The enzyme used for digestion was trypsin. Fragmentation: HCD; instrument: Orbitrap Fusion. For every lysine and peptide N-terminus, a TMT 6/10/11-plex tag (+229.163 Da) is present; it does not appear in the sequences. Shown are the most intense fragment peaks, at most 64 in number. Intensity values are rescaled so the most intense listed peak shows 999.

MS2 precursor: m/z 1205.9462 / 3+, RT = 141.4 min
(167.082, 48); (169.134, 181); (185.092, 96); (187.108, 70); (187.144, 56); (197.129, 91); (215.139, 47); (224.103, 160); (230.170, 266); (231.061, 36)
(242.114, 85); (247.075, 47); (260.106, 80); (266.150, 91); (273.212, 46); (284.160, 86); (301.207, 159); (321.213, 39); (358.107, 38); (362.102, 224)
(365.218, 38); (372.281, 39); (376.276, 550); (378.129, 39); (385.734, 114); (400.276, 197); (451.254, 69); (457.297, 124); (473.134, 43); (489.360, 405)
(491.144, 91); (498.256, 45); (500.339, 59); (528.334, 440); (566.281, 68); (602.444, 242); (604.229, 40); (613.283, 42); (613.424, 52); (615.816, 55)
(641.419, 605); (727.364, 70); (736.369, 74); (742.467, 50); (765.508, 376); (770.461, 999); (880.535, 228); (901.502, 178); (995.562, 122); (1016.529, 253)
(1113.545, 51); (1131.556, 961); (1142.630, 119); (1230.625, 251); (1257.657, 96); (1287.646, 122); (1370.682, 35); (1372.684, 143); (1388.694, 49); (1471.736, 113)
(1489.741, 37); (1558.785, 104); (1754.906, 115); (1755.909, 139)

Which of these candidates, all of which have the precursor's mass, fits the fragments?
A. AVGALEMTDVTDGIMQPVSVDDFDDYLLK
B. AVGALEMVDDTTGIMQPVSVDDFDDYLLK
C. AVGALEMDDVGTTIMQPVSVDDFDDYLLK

AVGALEMDDVGTTIMQPVSVDDFDDYLLK (C).

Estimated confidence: 99%
Marked peaks:
m/z 169.134: int(PV-CO)
m/z 187.108: int(VS)
m/z 187.144: int(TI-CO)
m/z 197.129: int(PV)
m/z 215.139: int(TI)
m/z 230.170: tag ion
m/z 231.061: int(DD)
m/z 247.075: int(MD)
m/z 260.106: int(MQ)
m/z 266.150: int(PVS-H2O)
m/z 273.212: a1
m/z 284.160: int(PVS)
m/z 301.207: b1
m/z 362.102: int(MDD)
m/z 372.281: a2
m/z 376.276: y1
m/z 378.129: int(DDF)
m/z 400.276: b2
m/z 457.297: b3
m/z 489.360: y2
m/z 491.144: int(EMDD)
m/z 498.256: int(PVSVD)
m/z 500.339: a4
m/z 528.334: b4
m/z 602.444: y3
m/z 613.283: int(PVSVDD)
m/z 613.424: a5
m/z 641.419: b5
m/z 742.467: a6
m/z 765.508: y4
m/z 770.461: b6
m/z 880.535: y5
m/z 901.502: b7
m/z 995.562: y6
m/z 1016.529: b8
m/z 1113.545: b9-H2O
m/z 1131.556: b9
m/z 1142.630: y7
m/z 1230.625: b10
m/z 1257.657: y8
m/z 1287.646: b11
m/z 1370.682: b12-H2O
m/z 1372.684: y9
m/z 1388.694: b12
m/z 1489.741: b13
m/z 1558.785: y11
m/z 1754.906: y13
m/z 1755.909: y13 isotope